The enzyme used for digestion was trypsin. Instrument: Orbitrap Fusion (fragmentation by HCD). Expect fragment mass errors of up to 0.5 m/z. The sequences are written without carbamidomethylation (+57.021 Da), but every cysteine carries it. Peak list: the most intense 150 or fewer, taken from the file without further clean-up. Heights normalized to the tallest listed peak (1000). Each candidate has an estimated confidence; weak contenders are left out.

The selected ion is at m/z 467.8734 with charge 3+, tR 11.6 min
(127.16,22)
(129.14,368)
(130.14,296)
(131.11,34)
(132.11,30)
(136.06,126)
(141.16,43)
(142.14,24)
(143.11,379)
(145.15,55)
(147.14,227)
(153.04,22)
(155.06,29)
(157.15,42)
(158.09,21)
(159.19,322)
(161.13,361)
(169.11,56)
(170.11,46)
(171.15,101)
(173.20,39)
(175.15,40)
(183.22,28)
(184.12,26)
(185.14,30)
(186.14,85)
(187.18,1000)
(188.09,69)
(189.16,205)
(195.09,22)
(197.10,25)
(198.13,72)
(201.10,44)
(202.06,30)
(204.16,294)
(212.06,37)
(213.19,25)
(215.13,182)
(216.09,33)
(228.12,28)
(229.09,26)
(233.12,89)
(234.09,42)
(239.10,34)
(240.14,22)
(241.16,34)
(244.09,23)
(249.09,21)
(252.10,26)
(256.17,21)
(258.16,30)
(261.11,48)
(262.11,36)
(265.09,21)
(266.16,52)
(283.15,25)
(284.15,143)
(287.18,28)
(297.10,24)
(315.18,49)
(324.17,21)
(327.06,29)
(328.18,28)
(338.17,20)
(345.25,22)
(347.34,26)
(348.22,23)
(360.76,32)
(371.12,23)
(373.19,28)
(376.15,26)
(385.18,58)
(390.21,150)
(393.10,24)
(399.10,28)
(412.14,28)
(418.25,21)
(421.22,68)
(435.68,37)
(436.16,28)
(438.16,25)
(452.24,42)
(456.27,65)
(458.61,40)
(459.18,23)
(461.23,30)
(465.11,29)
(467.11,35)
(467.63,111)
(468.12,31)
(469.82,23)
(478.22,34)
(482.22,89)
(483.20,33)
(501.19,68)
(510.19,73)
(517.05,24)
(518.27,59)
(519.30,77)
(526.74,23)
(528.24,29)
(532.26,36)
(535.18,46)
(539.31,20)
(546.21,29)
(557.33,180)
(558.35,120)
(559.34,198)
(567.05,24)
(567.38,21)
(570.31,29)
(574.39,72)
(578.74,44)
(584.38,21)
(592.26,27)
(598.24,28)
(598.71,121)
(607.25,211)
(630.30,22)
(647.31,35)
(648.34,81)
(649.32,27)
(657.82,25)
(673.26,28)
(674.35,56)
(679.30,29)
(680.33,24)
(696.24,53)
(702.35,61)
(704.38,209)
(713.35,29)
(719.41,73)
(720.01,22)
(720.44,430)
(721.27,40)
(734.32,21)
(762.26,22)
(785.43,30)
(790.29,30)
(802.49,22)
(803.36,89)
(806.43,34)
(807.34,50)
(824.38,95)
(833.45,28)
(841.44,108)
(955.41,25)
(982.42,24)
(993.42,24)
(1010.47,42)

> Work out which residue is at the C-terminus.
Lysine, K.

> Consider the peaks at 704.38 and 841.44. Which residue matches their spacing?
Between the peaks lies a gap of 137.06, matching histidine (H), for which the residue mass is 137.06.

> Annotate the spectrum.
* 147.14 = y1 +K
* 204.16 = y2 +G
* 390.21 = y3 +W
* 518.27 = y4 +Q
* 647.31 = y5 +E
* 704.38 = y6 +G
* 841.44 = y7 +H
* 607.25 = y11++
* 189.16 = b2 +ST
* 129.14 = y1-H2O
* 186.14 = y2-H2O
* 187.18 = y2-NH3
* 824.38 = y7-NH3
* 171.15 = b2-H2O
* 161.13 = a2
* 159.19 = imm(W)

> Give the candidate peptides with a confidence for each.
STGSNNHGEQWGK (0.99)

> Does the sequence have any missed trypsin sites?
No, none.

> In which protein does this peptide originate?
6,7-dimethyl-8-ribityllumazine synthase (AB1Y20_005111, A0AB34J4E5), residues 161 to 173.